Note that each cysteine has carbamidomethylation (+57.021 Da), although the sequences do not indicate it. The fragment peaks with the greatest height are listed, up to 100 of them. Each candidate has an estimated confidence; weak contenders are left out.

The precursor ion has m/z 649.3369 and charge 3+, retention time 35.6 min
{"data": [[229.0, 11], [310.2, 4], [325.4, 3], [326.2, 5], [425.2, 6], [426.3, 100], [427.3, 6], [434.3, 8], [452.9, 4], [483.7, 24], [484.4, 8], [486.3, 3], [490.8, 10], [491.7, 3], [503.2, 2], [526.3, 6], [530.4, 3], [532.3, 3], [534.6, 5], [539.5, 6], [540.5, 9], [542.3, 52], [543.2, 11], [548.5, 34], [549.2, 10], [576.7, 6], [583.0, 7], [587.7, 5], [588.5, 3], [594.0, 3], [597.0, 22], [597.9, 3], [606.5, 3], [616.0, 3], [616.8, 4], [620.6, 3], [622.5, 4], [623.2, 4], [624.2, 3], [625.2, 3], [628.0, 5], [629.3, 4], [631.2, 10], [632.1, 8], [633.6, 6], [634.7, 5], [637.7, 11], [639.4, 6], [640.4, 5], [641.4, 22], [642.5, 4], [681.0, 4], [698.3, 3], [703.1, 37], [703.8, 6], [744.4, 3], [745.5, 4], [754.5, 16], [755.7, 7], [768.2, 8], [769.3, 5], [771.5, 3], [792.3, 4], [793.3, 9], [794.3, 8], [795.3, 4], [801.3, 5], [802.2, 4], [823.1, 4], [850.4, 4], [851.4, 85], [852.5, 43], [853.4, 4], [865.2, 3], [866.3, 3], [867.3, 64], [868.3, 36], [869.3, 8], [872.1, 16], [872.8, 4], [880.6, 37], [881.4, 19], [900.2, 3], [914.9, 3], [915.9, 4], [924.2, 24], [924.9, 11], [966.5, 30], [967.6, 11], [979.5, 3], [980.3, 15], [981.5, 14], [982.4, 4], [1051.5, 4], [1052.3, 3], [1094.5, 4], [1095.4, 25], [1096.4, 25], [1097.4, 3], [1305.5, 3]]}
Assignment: VSGTIDAAVIDPIVPQLGK plus an iron(III) ion in place of three protons (+52.911 Da), site not determined
Estimated probability: 0.90
Protein's organism: Mycobacterium tuberculosis
Peak annotations: 426.3 (y8 2+); 483.7 (y9 2+); 490.8 (b10 2+); 540.5 (y10 2+); 542.3 (y5); 543.2 (y5 M+1); 548.5 (b11 2+); 597.0 (b12 2+); 641.4 (y6); 642.5 (y6 M+1); 703.1 (b14 2+); 754.5 (y7); 755.7 (y7 M+1); 768.2 (b8); 801.3 (y15 2+); 851.4 (y8); 852.5 (y8 M+1); 867.3 (b9); 868.3 (b9 M+1); 872.1 (b17 2+); 880.6 (y17 2+); 924.2 (y18 2+); 966.5 (y9); 967.6 (y9 M+1); 980.3 (b10); 1095.4 (b11); 1305.5 (b13)

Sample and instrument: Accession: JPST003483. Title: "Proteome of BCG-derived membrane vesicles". organism=Mycobacterium tuberculosis variant bovis BCG. Conditions of this sample: strain: BCG; material: membrane vesicles; extract: SDS-PAGE in-gel tryptic digest. Protease used: trypsin. Acquired on LTQ Orbitrap Velos Pro. Fragments were measured at unit resolution, so match them within 0.5 m/z.